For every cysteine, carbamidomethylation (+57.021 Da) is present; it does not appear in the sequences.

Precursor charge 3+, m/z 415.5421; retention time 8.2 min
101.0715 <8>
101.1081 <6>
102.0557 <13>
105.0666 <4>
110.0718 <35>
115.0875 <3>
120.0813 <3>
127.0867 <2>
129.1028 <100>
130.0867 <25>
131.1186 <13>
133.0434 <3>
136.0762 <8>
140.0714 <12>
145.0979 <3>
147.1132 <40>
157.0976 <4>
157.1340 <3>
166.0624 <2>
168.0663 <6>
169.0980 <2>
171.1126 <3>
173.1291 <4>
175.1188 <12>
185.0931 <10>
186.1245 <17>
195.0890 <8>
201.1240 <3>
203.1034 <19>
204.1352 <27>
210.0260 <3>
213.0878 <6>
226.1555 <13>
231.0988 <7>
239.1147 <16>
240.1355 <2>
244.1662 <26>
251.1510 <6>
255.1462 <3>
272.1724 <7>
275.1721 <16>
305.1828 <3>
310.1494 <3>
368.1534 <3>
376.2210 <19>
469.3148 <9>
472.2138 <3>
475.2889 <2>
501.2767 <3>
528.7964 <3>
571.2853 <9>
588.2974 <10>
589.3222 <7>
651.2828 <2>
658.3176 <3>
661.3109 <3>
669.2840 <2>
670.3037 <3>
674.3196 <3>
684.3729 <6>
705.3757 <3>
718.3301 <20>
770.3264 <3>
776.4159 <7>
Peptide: TETHAETVTAGK
Confidence in the match: confident
Mass error: +0.0 ppm
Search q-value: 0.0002
Protein: Transcription factor 20 (TCF20, Q9UGU0)
Residues: 1447-1458
Taxon: Homo sapiens
Measured neutral mass: 1243.604 Da
Order taken from the database: T1-E2, T3-H4
Interpreted peaks: 147.1132 y1+ +K | 204.1352 y2+ +G | 275.1721 y3+ +A | 376.2210 y4+ +T | 475.2889 y5+ +V | 705.3757 y7+ +ET | 776.4159 y8+ +A | 231.0988 b2+ +TE | 669.2840 b6+ | 770.3264 b7+ +T | 129.1028 y1-H2O+ | 130.0867 y1-NH3+ | 186.1245 y2-H2O+ | 213.0878 b2-H2O+ | 651.2828 b6-H2O+ | 203.1034 a2+ | 310.1494 internal THA | 101.1081 Imm-K | 102.0557 Imm-E | 110.0718 Imm-H

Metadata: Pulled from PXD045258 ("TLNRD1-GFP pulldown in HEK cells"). Organism of origin: Homo sapiens. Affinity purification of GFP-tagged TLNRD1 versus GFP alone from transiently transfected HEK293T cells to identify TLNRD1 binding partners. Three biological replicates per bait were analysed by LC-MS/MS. Conditions of this sample: strain: HEK293T; material: cell lysate; genotype: transient expression of GFP; treatment: GFP bait (control); medium: DMEM with 10% fetal bovine serum; extract: GFP-Trap pulldown. Proteins were subjected to digestion with trypsin. Setup: Orbitrap Fusion Lumos, HCD.